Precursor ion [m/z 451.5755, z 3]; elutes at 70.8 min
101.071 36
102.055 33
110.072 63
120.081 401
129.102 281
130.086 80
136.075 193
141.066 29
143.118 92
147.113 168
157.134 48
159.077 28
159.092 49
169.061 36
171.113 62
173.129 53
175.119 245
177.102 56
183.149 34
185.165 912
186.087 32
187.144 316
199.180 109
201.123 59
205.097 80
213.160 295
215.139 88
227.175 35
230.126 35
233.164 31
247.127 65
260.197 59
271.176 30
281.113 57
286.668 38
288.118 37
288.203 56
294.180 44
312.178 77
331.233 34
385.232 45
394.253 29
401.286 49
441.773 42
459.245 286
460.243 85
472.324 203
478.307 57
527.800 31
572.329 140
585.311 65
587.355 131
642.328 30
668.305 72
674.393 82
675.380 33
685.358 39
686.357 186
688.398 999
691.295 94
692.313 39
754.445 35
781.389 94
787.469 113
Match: KGFYDGLIFHR - 99%
Elemental formula: C65H93N17O15
Precursor mass error: +0.7 ppm
Explained intensity: 22%
Bonds covered: 5 of 10
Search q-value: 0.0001
Order taken from the database: K1-G6
Peaks accounted for: 110.072 (immonium H), 120.081 (immonium F), 136.075 (immonium Y), 175.119 (y1), 230.126 (y3^2), 286.668 (y4^2), 312.178 (y2), 459.245 (y3), 572.329 (y4), 668.305 (b6), 781.389 (b7)

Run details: The protease here was trypsin.